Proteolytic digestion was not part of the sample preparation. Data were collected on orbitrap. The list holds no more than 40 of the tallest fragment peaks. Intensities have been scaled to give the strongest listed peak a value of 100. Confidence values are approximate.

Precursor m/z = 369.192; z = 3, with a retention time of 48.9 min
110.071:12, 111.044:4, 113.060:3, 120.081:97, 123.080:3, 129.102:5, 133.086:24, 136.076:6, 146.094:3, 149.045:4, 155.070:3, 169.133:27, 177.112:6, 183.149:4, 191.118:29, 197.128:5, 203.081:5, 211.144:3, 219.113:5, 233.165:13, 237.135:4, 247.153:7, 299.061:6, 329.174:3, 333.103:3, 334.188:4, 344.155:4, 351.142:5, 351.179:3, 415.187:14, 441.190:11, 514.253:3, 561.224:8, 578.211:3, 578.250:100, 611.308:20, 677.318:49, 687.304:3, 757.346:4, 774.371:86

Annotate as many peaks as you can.
imm(H) 110.07
imm(F) 120.08
imm(Y) 136.08
int PV-CO 169.13
int LP-CO 183.15
a2 191.12
int PV 197.13
int LP 211.14
b2 219.11
int VH 237.14
int PVH 334.19
y3 441.19
y4-NH3 561.22
y4 578.25
y5 677.32
y6-NH3 757.35
y6 774.37

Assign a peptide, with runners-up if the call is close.
AFLPVHCRY
Posterior probability: 99%
Other candidates: none in contention